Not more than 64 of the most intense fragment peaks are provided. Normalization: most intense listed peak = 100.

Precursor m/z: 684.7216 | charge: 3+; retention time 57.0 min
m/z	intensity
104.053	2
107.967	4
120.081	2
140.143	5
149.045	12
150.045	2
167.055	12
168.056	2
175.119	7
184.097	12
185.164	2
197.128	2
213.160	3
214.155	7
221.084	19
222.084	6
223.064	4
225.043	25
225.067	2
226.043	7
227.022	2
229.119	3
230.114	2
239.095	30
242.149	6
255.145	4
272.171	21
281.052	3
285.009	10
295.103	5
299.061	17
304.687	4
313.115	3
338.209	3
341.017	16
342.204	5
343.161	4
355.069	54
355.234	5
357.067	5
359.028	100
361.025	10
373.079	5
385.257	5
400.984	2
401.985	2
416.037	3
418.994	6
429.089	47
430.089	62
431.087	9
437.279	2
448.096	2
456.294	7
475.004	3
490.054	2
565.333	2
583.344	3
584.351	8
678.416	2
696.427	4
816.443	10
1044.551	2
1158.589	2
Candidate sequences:
#1 QLIVELVVNK[Succinyl]MTQALPR 99%
Precursor mass error: -0.9 ppm | Explained intensity: 16% | Organism: Mus musculus | Order taken from the database: Q1-L2, V4-E5, M11-T12
Assigned peaks: 104.053: immonium M, 175.119: y1, 214.155: a2, 242.149: b2, 255.145: y2-17, 272.171: y2, 338.209: b3-17, 355.234: b3, 385.257: y3, 437.279: b4-17, 456.294: y4, 565.333: b5-18, 583.344: b5, 584.351: y5, 678.416: b6-18, 696.427: b6, 816.443: y7, 1044.551: y8, 1158.589: y9

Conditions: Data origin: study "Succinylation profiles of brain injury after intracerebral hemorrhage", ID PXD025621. Source organism: Mus musculus. Conditions of this sample: strain: C57BL/6; material: brain tissue; treatment: sham (saline injection); time: 3 days after surgery; extract: succinyllysine-enriched peptides. The proteins had been digested by trypsin. Fragmentation was carried out by HCD, with Q Exactive HF as the instrument.